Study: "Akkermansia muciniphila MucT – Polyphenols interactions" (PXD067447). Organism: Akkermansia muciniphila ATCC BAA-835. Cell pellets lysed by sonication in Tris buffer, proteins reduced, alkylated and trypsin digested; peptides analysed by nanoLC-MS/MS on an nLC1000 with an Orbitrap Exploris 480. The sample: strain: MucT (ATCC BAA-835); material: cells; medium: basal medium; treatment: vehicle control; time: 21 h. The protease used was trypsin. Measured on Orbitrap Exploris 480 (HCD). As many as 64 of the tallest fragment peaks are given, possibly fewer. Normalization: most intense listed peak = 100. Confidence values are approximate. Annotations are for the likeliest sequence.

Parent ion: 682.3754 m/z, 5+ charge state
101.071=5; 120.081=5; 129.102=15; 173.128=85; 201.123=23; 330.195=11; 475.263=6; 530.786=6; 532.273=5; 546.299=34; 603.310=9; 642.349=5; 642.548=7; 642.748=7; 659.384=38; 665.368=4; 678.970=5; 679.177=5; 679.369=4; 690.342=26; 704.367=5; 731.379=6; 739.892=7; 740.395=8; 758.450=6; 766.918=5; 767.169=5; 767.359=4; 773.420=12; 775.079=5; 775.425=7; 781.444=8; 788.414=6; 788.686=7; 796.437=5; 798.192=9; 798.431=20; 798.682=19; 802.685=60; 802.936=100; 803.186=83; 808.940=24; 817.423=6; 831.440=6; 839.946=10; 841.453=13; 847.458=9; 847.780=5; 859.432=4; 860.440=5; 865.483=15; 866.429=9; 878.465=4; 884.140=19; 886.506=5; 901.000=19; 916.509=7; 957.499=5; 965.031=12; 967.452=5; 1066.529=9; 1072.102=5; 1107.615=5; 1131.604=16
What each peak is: 173.128 a2 | 659.384 y6 | 546.299 y5 | 808.940 y15^2 | 201.123 b2 | 884.140 b26^3 | 901.000 y17^2 | 865.483 y16^2 | 129.102 y1-18 | 841.453 b25^3 | 773.420 y14^2 | 965.031 y18^2 | 330.195 y6^2 | 839.946 b17^2 | 1066.529 b11 | 781.444 y22^3 | 740.395 b15^2 | 642.748 y31^5 13C2 | 642.548 y31^5 13C | 831.440 b17-17^2 | 475.263 y4 | 758.450 y7 | 101.071 immonium Q | 1107.615 y21^2 | 967.452 b10 | 678.970 prec-17^5 | 886.506 y8 | 642.349 y31^5 | 1072.102 y20^2
ID: SLGSSNHANVVKATLQALASLRTSDQVLADRGK [high]
Mods: none; Molecular formula: C143H247N47O49; Theoretical neutral mass: 3406.8281 Da; Explained intensity: 46%; Backbone bonds with an ion: 15 of 32; Protein: Small ribosomal subunit protein uS5 (rpsE, B2UQM7); Position in protein: 123-155; Neutral mass: 3406.841 Da